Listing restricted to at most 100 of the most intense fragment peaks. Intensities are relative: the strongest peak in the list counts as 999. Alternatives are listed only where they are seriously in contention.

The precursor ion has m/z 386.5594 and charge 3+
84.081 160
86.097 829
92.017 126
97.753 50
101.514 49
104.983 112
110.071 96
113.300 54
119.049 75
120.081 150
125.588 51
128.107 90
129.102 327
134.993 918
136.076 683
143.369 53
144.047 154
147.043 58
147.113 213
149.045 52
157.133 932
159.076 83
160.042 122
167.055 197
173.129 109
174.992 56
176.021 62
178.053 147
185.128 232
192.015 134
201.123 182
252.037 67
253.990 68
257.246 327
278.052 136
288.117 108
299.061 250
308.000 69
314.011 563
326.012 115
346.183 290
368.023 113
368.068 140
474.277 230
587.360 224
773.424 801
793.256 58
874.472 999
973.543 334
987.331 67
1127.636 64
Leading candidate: ALVTGEIKGNR
Confidence in the match: confident
Chemical formula: C49H88N16O16 | Calculated monoisotopic mass: 1156.6564 Da | Mass error: -0.0 ppm | Explained intensity: 48% | Protein: Uncharacterized protein (SAMN05444388_101168, A0A1M5FYG5) | Protein's organism: Flavobacterium johnsoniae | Stretches of unproven order: A1-L2, G5-E6, G9-R11
What each peak is: [(84.081, "immonium K-NH3"), (86.097, "immonium L/I"), (157.133, "a2+"), (159.076, "TG internal"), (173.129, "VT-CO internal"), (185.128, "b2+"), (201.123, "VT internal"), (288.117, "TGE internal"), (346.183, "y3+"), (474.277, "y4+"), (587.360, "y5+"), (773.424, "y7+"), (874.472, "y8+"), (973.543, "y9+")]

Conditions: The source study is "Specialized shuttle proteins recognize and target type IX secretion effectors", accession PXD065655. The sample is from Flavobacterium johnsoniae. Experimental condition: strain: CJ1827 (streptomycin-resistant derivative of ATCC 17061); material: cell lysate; medium: Casitone Yeast Extract (CYE); extract: anti-GFP co-immunoprecipitation after DSSO cross-linking. Proteins were subjected to digestion with trypsin. The instrument was Q Exactive Plus. Fragment peaks have been charge-reduced to 1+ wherever their charge could be determined.